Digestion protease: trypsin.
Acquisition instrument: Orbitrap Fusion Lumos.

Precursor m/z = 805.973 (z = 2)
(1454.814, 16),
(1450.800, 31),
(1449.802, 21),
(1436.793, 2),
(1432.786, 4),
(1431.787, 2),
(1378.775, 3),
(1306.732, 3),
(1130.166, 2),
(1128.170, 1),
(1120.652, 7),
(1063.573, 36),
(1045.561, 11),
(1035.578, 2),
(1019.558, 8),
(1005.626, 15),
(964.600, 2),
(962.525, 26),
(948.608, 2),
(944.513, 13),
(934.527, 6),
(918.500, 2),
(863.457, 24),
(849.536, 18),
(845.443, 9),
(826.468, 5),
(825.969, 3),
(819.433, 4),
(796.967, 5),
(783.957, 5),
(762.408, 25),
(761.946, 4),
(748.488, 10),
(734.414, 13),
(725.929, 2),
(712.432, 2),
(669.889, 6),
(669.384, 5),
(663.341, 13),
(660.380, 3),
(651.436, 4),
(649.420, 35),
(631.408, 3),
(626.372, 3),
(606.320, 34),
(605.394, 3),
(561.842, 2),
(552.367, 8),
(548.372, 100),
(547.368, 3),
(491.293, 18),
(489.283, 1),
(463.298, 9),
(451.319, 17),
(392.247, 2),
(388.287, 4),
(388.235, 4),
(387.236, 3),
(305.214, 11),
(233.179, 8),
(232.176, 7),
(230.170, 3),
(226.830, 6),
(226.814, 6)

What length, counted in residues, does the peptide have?
Residues: 9.

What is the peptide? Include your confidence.
#1 [TMTpro]-WN[Deamidated]GVTVTPK[TMTpro]	confident

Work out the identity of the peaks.
451.319 = y1; 548.372 = y2; 649.420 = y3; 748.488 = y4; 849.536 = y5; 948.608 = y6; 1005.626 = y7; 1120.652 = y8; 491.293 = b1; 606.320 = b2; 663.341 = b3; 762.408 = b4; 863.457 = b5; 962.525 = b6; 1063.573 = b7; 631.408 = y3-H2O; 845.443 = b5-H2O; 944.513 = b6-H2O; 1045.561 = b7-H2O; 463.298 = a1; 734.414 = a4; 934.527 = a6; 1035.578 = a7; 796.967 = precursor-H2O(2+); 305.214 = cleaved tag

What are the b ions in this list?
b1, b2, b3, b4, b5, b6 and b7.

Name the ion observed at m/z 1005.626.
m/z 1005.626, ion y7, the last 7 residues (GVTVTPK), charge 1+.

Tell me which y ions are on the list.
y1, y2, y3, y4, y5, y6, y7 and y8.

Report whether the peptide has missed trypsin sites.
No, none.